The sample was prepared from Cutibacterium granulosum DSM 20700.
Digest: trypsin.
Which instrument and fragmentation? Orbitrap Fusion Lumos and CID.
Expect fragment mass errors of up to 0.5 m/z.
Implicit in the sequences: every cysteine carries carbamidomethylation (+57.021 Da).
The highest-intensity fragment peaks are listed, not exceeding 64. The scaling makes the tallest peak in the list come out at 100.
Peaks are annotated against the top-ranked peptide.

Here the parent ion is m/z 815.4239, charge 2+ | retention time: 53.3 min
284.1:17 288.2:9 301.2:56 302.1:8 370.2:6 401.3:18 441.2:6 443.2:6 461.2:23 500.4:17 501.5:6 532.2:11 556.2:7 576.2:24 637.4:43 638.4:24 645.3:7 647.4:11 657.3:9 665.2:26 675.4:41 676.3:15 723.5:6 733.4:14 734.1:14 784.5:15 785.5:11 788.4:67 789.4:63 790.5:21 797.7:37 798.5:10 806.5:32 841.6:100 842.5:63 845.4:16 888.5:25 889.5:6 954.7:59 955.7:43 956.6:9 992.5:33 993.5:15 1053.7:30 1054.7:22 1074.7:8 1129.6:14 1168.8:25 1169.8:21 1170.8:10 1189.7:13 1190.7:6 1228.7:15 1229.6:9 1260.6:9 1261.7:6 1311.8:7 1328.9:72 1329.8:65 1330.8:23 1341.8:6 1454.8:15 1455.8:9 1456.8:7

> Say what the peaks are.
461.2 (y5) | 532.2 (y6 +A) | 645.3 (y7 +L) | 789.4 (y9 +GS) | 888.5 (y10 +V) | 1074.7 (y11 +W) | 1189.7 (y12 +D) | 1260.6 (y13 +A) | 723.5 (y15^2 +GQ) | 370.2 (b4) | 441.2 (b5 +A) | 556.2 (b6 +D) | 841.6 (b8 +WV) | 443.2 (y5-H2O) | 806.5 (precursor-H2O^2) | 790.5 (y9 iso1) | 842.5 (b8 iso1) | 889.5 (y10 iso1) | 1190.7 (y12 iso1) | 1261.7 (y13 iso1)

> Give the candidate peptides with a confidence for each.
LAGQADWVGSLAEGGAK
Assignment confidence: 0.90
Lower-ranked matches: YHCDVLGFHVLLR selected as M+1 (0.05)
Different peptides fit this precursor.

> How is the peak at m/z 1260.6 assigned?
m/z 1260.6 is labelled y13, which refers to the last 13 residues (ADWVGSLAEGGAK), charge 1+.

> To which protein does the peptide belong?
Argininosuccinate synthase (argG, U1GJC9), residues 429 to 445.

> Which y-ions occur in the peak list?
y5, y6, y7, y9, y10, y11, y12, y13 and y15.

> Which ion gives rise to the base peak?
The peak at m/z 841.6 is b8: the first 8 residues (LAGQADWV), charge 1+.